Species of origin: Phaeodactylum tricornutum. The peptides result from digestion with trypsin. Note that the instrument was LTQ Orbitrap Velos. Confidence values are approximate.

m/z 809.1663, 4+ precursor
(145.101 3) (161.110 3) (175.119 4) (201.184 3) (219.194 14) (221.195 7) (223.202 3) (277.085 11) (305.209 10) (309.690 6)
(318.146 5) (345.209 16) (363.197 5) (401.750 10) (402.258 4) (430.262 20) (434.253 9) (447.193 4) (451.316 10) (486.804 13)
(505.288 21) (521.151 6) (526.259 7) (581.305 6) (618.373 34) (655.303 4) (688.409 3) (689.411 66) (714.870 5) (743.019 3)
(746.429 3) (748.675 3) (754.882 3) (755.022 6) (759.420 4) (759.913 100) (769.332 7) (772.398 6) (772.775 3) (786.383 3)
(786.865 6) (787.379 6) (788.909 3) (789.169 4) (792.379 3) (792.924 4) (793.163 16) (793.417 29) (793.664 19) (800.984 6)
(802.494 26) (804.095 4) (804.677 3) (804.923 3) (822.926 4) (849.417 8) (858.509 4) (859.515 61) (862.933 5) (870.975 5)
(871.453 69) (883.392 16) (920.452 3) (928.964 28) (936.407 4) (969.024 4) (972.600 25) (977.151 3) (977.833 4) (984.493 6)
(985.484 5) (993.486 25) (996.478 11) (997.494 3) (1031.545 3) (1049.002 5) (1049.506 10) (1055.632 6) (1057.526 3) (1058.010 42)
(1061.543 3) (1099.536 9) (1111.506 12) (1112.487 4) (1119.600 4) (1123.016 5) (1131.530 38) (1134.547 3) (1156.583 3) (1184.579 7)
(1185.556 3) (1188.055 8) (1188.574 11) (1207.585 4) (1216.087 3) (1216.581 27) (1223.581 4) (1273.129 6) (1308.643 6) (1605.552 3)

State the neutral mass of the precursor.
3232.636 Da, found by subtracting 1.00728 from the m/z and multiplying the difference by 4.

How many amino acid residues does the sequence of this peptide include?
23 residues long.

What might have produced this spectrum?
[+304.2054]-EAIALGLM[+15.9949]EEDPTK[+304.2054]DLNNEYTSR - secure

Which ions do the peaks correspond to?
{"871.45": "y12++", "689.41": "b4", "859.52": "b6", "1058.01": "y15++", "1131.53": "y16++", "618.37": "b3", "793.42": "precursor-CH4SO++++ iso1", "928.96": "y13++", "1216.58": "y18++", "802.49": "b5", "972.60": "b7", "993.49": "y14++", "505.29": "b2", "793.66": "precursor-CH4SO++++ iso2", "883.39": "y7", "793.16": "precursor-CH4SO++++", "1111.51": "y9", "996.48": "y8", "277.09": "internal-M[+15.9949]E", "1049.51": "y15-NH3++", "305.21": "whole tag", "434.25": "b1", "1188.06": "y17++", "526.26": "y4", "1184.58": "y18-CH4SO++", "1055.63": "b8-CH4SO", "521.15": "internal-M[+15.9949]EED", "984.49": "y14-H2O++", "1273.13": "y19++", "1308.64": "y20++", "772.40": "y10++", "581.31": "y12+++", "318.15": "internal-GLM[+15.9949]", "862.93": "y12-NH3++", "363.20": "y3", "1049.00": "y15-H2O++", "1123.02": "y16-NH3++", "175.12": "y1", "1119.60": "b15++", "447.19": "internal-GLM[+15.9949]E", "1207.59": "y18-H2O++", "822.93": "y11++", "655.30": "y5", "792.38": "y17+++", "920.45": "y13-NH3++", "746.43": "internal-DPTK[+304.2054]"}

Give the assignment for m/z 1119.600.
At m/z 1119.600: b15++, corresponding to the first 15 residues (EAIALGLMEEDPTKD), charge 2+.

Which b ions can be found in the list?
b1, b2, b3, b4, b5, b6, b7 and b15.

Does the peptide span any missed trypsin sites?
Total missed: 1 (after K14).